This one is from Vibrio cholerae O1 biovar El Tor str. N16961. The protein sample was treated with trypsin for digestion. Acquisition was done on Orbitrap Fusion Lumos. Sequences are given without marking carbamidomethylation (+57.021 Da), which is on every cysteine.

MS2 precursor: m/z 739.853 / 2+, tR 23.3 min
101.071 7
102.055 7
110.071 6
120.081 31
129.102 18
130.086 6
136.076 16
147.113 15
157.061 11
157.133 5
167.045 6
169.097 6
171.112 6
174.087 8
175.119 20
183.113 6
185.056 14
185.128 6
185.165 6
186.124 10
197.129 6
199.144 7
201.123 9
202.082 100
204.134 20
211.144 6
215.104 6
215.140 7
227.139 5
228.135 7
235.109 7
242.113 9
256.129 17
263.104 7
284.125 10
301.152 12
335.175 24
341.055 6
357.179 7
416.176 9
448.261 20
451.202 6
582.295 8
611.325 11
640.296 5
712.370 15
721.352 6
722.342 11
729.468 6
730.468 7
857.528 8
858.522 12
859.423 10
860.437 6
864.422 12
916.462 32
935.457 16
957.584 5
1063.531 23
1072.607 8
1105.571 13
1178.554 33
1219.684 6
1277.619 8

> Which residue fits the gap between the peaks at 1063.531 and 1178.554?
Observed 115.023, residue mass 115.027, matched to aspartate (D).

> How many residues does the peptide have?
Residues: 13.

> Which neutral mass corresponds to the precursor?
1477.691 Da, which is the difference m/z − 1.00728 multiplied by 2.

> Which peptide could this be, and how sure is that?
SNVDFGFTYLMGK
How sure: firm
Lower-ranked matches: none in contention

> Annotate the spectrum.
202.082 → b2
1178.554 → y10
916.462 → y8
120.081 → Imm-F
335.175 → y3
1063.531 → y9
448.261 → y4
204.134 → y2
129.102 → y1-H2O
136.076 → Imm-Y
147.113 → y1
712.370 → y6
185.056 → b2-NH3
301.152 → b3
611.325 → y5
284.125 → b3-NH3
186.124 → y2-H2O
416.176 → b4
1277.619 → y11
174.087 → a2
235.109 → int. DF-CO
263.104 → int. DF
130.086 → y1-NH3
215.104 → int. VD

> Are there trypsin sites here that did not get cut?
It has none.

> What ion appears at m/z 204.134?
That's y2 at m/z 204.134, in other words the last 2 residues (GK), charge 1+.

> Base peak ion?
Ion b2 is the peak at m/z 202.082: the first 2 residues (SN), charge 1+.